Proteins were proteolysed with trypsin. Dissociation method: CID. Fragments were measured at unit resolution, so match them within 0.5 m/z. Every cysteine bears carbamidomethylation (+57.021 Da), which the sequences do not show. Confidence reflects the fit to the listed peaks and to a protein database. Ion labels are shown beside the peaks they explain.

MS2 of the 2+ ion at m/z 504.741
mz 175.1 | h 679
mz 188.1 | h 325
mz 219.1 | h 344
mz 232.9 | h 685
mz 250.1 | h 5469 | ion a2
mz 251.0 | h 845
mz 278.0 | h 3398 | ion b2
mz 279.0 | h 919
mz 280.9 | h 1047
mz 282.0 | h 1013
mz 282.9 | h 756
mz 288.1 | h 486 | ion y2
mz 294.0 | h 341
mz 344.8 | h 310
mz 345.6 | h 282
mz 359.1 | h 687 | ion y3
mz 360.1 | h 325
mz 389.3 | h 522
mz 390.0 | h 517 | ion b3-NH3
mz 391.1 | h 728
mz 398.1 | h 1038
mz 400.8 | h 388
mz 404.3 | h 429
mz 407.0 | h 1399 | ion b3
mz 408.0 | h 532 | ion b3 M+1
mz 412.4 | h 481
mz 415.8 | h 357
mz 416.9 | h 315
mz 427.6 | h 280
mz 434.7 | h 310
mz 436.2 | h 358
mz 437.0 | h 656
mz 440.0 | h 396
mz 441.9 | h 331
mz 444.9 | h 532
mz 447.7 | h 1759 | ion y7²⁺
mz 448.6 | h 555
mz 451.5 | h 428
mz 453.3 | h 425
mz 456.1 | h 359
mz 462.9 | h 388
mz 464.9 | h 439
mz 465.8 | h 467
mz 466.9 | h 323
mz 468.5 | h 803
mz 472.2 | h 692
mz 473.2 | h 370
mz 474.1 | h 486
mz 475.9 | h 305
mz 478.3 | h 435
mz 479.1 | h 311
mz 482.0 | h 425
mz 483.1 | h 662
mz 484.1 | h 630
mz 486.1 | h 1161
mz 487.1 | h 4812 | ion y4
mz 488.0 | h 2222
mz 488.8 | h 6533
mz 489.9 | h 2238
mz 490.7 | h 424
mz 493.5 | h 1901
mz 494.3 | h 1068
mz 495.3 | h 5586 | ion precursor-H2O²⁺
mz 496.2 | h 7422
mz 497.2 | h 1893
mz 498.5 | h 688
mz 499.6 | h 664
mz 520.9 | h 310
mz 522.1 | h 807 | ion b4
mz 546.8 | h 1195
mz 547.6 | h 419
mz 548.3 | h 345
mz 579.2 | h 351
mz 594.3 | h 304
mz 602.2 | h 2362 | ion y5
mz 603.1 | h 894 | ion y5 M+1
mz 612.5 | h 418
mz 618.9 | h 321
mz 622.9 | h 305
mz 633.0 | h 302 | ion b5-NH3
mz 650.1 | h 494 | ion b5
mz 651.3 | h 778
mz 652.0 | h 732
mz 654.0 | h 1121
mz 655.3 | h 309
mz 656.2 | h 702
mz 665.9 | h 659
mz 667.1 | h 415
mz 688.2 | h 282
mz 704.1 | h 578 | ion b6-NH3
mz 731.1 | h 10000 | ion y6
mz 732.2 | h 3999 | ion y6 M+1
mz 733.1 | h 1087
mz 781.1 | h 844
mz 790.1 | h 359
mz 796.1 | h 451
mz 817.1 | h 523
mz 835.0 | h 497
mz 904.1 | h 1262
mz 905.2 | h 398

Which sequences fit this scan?
NYEDQALR
Confidence: very high, 99%

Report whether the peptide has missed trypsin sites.
None present.

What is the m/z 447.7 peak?
m/z 447.7 represents y7²⁺, namely the last 7 residues (YEDQALR), charge 2+.